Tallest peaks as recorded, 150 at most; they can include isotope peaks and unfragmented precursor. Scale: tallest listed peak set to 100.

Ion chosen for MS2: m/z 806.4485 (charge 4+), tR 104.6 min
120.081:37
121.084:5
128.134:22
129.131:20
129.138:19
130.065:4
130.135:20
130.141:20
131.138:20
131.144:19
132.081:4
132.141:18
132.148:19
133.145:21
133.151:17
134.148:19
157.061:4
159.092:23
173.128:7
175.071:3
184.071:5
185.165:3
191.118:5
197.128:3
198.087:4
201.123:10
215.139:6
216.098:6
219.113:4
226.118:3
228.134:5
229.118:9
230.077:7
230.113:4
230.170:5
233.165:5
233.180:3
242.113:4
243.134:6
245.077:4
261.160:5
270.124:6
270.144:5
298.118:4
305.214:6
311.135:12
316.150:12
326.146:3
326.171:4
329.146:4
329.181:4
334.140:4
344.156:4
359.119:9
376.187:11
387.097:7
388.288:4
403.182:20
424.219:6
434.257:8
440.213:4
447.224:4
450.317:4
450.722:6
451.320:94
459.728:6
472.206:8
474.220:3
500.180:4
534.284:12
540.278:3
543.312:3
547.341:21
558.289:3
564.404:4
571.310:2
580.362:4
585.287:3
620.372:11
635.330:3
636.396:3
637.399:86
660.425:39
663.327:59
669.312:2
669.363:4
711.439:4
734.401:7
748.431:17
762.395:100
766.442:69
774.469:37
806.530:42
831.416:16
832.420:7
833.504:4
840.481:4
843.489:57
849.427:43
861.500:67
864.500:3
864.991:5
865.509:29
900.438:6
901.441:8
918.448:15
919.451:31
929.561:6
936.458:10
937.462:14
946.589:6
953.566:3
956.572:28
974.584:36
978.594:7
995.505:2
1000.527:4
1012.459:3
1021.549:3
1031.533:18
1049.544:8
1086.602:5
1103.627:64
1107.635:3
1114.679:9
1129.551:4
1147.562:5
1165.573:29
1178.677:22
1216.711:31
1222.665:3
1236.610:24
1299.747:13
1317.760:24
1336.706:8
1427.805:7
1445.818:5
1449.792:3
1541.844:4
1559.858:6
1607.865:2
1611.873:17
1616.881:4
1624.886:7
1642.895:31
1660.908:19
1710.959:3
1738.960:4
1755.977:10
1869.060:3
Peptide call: [+304.2071]-ELLNSIELTQNTLINDELVEWK[+304.2071], near certain, 99%
Modified residues: a TMTpro tag on the N-terminus and a TMTpro tag on K22
Calculated mass: 3221.7681 Da
Precursor mass error: -1.0 ppm
Backbone bonds with an ion: 21 of 21
Neutral mass: 3221.765 Da
Ions assigned: 128.13 -> reporter ion, 129.13 -> reporter ion, 129.14 -> reporter ion, 130.14 -> reporter ion, 130.14 -> reporter ion, 131.14 -> reporter ion, 131.14 -> reporter ion, 132.14 -> reporter ion, 132.15 -> reporter ion, 133.15 -> reporter ion, 133.15 -> reporter ion, 134.15 -> reporter ion, 159.09 -> immonium W, 173.13 -> SI-CO internal, 197.13 -> LT-H2O internal, 198.09 -> NT-H2O internal, 201.12 -> SI internal, 215.14 -> LT internal, 216.10 -> NT internal, 228.13 -> LN internal, 229.12 -> VE internal, 230.08 -> ND internal, 230.11 -> TQ internal, 243.13 -> IE internal, 245.08 -> DE internal, 305.21 -> cleaved tag, 326.15 -> TQN-H2O internal, 329.18 -> NTL internal, 344.16 -> TQN internal, 359.12 -> NDE internal, 434.26 -> b(1), 451.32 -> y(1), 472.21 -> INDE internal, 547.34 -> b(2), 620.37 -> y(2)-NH3, 637.40 -> y(2), 660.43 -> b(3), 748.43 -> y(3)-H2O, 766.44 -> y(3), 774.47 -> b(4), 833.50 -> a(5), 843.49 -> b(5)-H2O, 861.50 -> b(5), 865.51 -> y(4), 946.59 -> a(6), 956.57 -> b(6)-H2O, 974.58 -> b(6), 978.59 -> y(5), 1086.60 -> b(7)-NH3, 1103.63 -> b(7), 1107.64 -> y(6), 1216.71 -> b(8), 1222.67 -> y(7), 1299.75 -> b(9)-H2O, 1317.76 -> b(9), 1336.71 -> y(8), 1427.81 -> b(10)-H2O, 1445.82 -> b(10), 1449.79 -> y(9), 1541.84 -> b(11)-H2O, 1559.86 -> b(11), 1642.90 -> b(12)-H2O, 1660.91 -> b(12), 1755.98 -> b(13)-H2O, 1869.06 -> b(14)-H2O

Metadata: Source organism: Rattus norvegicus. Experimental condition: material: hippocampus; time: aged (70 weeks old at start); tmt mix: ethanol gavage and water gavage rats; fraction: 2. Protease: trypsin. Analysis was carried out on Q Exactive HF.